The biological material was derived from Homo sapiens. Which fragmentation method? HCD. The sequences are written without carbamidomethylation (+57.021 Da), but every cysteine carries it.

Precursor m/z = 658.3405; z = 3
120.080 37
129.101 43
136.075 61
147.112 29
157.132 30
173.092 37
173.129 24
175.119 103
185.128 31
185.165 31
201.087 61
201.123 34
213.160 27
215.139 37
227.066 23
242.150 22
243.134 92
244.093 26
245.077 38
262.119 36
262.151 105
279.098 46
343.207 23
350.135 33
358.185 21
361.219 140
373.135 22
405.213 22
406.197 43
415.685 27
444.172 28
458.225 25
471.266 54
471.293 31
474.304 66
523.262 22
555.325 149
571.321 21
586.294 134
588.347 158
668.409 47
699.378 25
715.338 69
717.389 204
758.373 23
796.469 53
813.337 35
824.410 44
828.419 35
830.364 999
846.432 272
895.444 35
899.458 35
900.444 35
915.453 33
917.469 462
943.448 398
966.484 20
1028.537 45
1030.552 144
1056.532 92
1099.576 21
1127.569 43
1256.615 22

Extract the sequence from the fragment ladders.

The precursor appears at m/z 658.3405 with charge 3+; its neutral mass is 1972.000 Da.

Beginning at water plus a proton (19.018), read the y ions from the C-terminus:
y1 175.119: +156.101 = R
y2 262.151: +87.032 = S
y3 361.219: +99.068 = V
y4 474.304: +113.085 = L/I
y5 588.347: +114.043 = N
y6 717.389: +129.042 = E
y7 846.432: +129.043 = E
y8 917.469: +71.037 = A
y9 1030.552: +113.083 = L/I
Remaining mass between the last y ion and MH+: 942.45 = residues left unassigned

b-ion ladder, read starting at the N-terminus, from a single proton (1.007):
b? 358.185: +357.178 = residues left unassigned
b? 471.266: +113.081 = L/I
b? 586.294: +115.028 = D
b? 715.338: +129.044 = E
b? 830.364: +115.026 = D
b? 943.448: +113.084 = L/I
b? 1056.532: +113.084 = L/I
b? 1127.569: +71.037 = A
b? 1256.615: +129.046 = E

Reading, N- to C-terminus: [357.178]LDEDLLAEENLVSR (unresolved stretches are given as masses). I and L are not distinguished.

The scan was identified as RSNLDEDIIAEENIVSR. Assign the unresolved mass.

The gap of 357.178 is RSN, calculated 357.176.
Whole peptide: calculated 1971.986 Da, measured 1972.000.

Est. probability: 99%
Fragment annotation: 175.119 = y1, 262.151 = y2, 361.219 = y3, 474.304 = y4, 588.347 = y5, 717.389 = y6, 846.432 = y7, 917.469 = y8, 1030.552 = y9, 358.185 = b3, 471.266 = b4, 586.294 = b5, 715.338 = b6, 830.364 = b7, 415.685 = b7++, 943.448 = b8, 1056.532 = b9, 1127.569 = b10, 1256.615 = b11, 343.207 = y3-H2O, 571.321 = y5-NH3, 699.378 = y6-H2O, 828.419 = y7-H2O, 899.458 = y8-H2O, 900.444 = y8-NH3, 813.337 = b7-NH3, 915.453 = a8, 1028.537 = a9, 1099.576 = a10, 157.132 = int(IA-CO), 173.092 = int(AE-CO), 185.128 = int(IA), 185.165 = int(IV-CO), 201.087 = int(AE), 213.160 = int(IV), 227.066 = int(DE-H2O), 244.093 = int(EN), 245.077 = int(DE), 373.135 = int(EEN), 444.172 = int(AEEN)